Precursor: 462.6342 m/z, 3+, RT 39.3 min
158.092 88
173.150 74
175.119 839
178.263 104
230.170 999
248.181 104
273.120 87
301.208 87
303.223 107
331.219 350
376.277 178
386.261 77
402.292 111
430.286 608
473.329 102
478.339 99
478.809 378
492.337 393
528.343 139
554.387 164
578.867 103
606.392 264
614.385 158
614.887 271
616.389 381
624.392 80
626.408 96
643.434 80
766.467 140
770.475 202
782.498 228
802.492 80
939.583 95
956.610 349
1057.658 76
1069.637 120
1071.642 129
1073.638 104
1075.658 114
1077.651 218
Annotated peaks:
* 175.119 = y1
* 956.610 = y6
* 478.809 = y6 2+
* 528.343 = y7 2+
* 331.219 = b1
* 430.286 = b2
* 626.408 = b4
* 492.337 = b5 2+
* 606.392 = b7 2+
* 158.092 = y1-NH3
* 273.120 = y2-NH3
* 939.583 = y6-NH3
* 303.223 = a1
* 402.292 = a2
* 554.387 = int. PVK[+229.1629]
* 782.498 = int. PVK[+229.1629]ID
* 230.170 = intact tag
Candidate sequences:
1. [+229.1629]-TVPVK[+229.1629]IDR	confident
Modifications: a TMT 6/10/11-plex tag on the N-terminus and a TMT 6/10/11-plex tag on K5; Monoisotopic mass: 1384.8808 Da; Mass error: -0.0 ppm; Observed mass: 1384.881 Da

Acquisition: The biological material was derived from Cricetulus griseus. The proteins underwent trypsin digestion. Acquisition: HCD on Orbitrap Fusion Lumos.